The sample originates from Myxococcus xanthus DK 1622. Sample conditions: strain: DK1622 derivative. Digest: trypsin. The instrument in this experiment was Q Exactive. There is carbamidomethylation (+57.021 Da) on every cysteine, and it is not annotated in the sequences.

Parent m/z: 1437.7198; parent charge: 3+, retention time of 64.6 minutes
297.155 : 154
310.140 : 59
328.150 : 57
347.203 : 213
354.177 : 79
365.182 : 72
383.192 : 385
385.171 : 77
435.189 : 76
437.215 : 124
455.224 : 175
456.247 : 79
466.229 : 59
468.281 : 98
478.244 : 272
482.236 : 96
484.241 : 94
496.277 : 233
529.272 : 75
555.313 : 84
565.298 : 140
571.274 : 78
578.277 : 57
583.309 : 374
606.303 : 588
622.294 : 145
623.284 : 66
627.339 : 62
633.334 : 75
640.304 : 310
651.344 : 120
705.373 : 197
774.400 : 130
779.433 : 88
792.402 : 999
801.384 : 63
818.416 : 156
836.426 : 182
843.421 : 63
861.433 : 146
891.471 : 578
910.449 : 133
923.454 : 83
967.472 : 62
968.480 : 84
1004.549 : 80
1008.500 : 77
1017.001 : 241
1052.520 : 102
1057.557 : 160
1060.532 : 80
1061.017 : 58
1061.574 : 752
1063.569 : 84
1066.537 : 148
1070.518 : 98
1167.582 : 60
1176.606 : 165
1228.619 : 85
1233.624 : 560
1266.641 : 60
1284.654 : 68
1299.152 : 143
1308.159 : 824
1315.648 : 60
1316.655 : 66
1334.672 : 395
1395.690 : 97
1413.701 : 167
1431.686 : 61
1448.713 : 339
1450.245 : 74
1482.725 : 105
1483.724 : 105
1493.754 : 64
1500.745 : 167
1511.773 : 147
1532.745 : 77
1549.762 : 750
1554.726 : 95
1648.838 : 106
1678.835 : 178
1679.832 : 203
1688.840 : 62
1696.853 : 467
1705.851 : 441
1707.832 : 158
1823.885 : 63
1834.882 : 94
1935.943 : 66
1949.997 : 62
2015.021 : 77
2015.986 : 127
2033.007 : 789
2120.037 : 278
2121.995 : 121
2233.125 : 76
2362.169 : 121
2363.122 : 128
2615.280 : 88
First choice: GQPQAGTPVSFTLESPVPGVELSPTEGVTNTGDGIVSVQMTAR
P(correct): 0.90
Lower-ranked matches: none in contention
Formula: C185H300N50O66S | Bond coverage: 31 of 42 | Residues the ladder does not order: G1-P3, Q4-A5, G6-T7, P8-V9, T12-L13, P16-V17, P18-V20, T41-R43
Assignments:
ion	m/z
internal PQA	297.16
internal PTE-H2O	310.14
internal PTE	328.15
y3	347.20
internal QPQ	354.18
internal PGVE	383.19
internal PTEG	385.17
internal PQAGT	455.22
y4	478.24
b5	482.24
internal PTEGV	484.24
internal PGVEL	496.28
internal PGVELS	583.31
y5	606.30
b7-H2O	622.29
b7-NH3	623.28
b7	640.30
y6	705.37
y7-H2O	774.40
y7	792.40
b9-H2O	818.42
b9	836.43
y8	891.47
b10	923.45
y19^2	968.48
y9	1004.55
y20-NH3^2	1008.50
y20^2	1017.00
b11-H2O	1052.52
y10	1061.57
b11	1070.52
y11	1176.61
y12	1233.62
b13-H2O	1266.64
b13	1284.65
y26-H2O^2	1299.15
y26^2	1308.16
y13-H2O	1316.66
y13	1334.67
b14-H2O	1395.69
b14	1413.70
y14-NH3	1431.69
y14	1448.71
b15-H2O	1482.73
b15-NH3	1483.72
b15	1500.75
y15-NH3	1532.75
y15	1549.76
y16	1648.84
b17-H2O	1678.84
b17-NH3	1679.83
y17-NH3	1688.84
b17	1696.85
y17	1705.85
y18	1834.88
y19	1935.94
b20	1950.00
y40^2	2015.02
y20-NH3	2015.99
y20	2033.01
y21	2120.04
y22	2233.13
y23	2362.17
y26	2615.28